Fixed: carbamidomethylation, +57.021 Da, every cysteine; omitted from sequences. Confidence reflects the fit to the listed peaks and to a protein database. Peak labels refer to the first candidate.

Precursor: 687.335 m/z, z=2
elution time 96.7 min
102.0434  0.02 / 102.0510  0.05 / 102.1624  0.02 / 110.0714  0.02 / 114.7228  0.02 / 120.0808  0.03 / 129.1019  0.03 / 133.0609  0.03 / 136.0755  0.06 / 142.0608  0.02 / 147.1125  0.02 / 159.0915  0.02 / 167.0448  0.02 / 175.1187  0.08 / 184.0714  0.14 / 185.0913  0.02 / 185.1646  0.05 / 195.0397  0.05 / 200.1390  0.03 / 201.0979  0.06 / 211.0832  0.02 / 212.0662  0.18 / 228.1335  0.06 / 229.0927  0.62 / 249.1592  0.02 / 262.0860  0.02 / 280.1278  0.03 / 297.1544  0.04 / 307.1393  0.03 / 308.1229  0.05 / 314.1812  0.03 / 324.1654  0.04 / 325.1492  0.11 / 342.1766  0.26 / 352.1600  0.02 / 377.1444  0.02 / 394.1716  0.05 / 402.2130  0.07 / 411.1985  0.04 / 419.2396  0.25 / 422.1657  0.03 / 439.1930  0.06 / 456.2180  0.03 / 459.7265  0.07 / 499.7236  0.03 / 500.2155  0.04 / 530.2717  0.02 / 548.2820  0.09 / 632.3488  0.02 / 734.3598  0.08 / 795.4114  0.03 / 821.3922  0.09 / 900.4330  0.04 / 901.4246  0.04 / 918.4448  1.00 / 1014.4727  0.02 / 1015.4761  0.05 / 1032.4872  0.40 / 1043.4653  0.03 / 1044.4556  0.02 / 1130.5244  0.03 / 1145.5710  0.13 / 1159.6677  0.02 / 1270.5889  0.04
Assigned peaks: y1 = 175.1187; y3 = 419.2396; y4 = 548.2820; y5 = 734.3598; y6 = 821.3922; y6++ = 411.1985; y7 = 918.4448; y7++ = 459.7265; y8 = 1032.4872; y9 = 1145.5710; b2 = 229.0927; b3 = 342.1766; b4 = 456.2180; y3-NH3 = 402.2130; y4-H2O = 530.2717; y7-H2O = 900.4330; y7-NH3 = 901.4246; y8-H2O = 1014.4727; b2-H2O = 211.0832; b2-NH3 = 212.0662; b3-H2O = 324.1654; b3-NH3 = 325.1492; b4-NH3 = 439.1930; a2 = 201.0979; a3 = 314.1812; internal-PS = 185.0913; internal-NL-CO = 200.1390; internal-NL = 228.1335; internal-PSWE = 500.2155; immonium F = 120.0808; immonium W = 159.0915
Candidate sequences:
#1 NNLNPSWEPFR: 0.99
Chemical formula: C62H88N18O18
Calculated monoisotopic mass: 1372.6524 Da
Explained intensity: 78%
Bond coverage: 8 of 10
Species: Mus musculus

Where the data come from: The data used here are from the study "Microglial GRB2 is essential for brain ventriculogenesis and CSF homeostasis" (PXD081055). organism=Mus musculus. Recorded for this sample: material: whole brain; genotype: microglia-specific Grb2 knockout (Cx3cr1-Cre Grb2 fl/fl); health: hydrocephalus. Enzymatic digestion was performed using trypsin. Note that the data were acquired on Q Exactive Plus with HCD fragmentation.